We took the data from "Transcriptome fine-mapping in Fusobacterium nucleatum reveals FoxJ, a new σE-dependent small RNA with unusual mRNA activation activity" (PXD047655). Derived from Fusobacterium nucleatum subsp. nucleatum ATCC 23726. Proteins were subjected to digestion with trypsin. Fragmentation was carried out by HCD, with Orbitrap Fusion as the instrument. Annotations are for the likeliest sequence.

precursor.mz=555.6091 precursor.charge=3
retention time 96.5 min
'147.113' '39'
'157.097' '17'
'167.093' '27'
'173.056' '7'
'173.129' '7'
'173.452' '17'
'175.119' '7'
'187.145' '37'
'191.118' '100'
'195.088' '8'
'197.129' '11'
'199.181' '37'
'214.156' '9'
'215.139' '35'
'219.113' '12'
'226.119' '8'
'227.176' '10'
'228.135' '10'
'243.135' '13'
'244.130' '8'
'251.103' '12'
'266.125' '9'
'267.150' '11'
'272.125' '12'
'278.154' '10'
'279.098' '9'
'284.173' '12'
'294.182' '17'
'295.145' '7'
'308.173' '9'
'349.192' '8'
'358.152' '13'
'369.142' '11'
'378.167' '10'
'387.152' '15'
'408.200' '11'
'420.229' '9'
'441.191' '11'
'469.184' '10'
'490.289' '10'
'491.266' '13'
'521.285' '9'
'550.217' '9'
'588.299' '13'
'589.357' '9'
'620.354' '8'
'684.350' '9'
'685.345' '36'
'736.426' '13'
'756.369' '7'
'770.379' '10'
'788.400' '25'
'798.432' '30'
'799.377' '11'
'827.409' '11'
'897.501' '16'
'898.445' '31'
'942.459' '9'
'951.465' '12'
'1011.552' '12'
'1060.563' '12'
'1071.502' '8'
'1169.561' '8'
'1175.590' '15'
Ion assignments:
147.113,y(1)
191.118,a(2)
219.113,b(2)
272.125,internal DGV
278.154,y(2)
349.192,y(3)
378.167,internal VDY
387.152,internal DGVD
408.200,internal H(+57.02)AAA
420.229,y(4)
491.266,y(5)
588.299,y(10)^2
685.345,y(6)
798.432,y(7)
897.501,y(8)
1060.563,y(9)
1175.590,y(10)
Peptide matches:
1. AFDGVDYVIH(+57.02)AAAMK 90%
Modified residues: carbamidomethylation on H10
Elemental formula: C75H113N19O22S
Mass error: +1.6 ppm
Intensity explained: 37%
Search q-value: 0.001
Protein: UDP-N-acetylglucosamine 4,6-dehydratase (pseB, Q8R6G1)
Protein positions: 78-92
Precursor neutral mass: 1663.805 Da
Order not shown by the fragments: A1-F2, D3-V5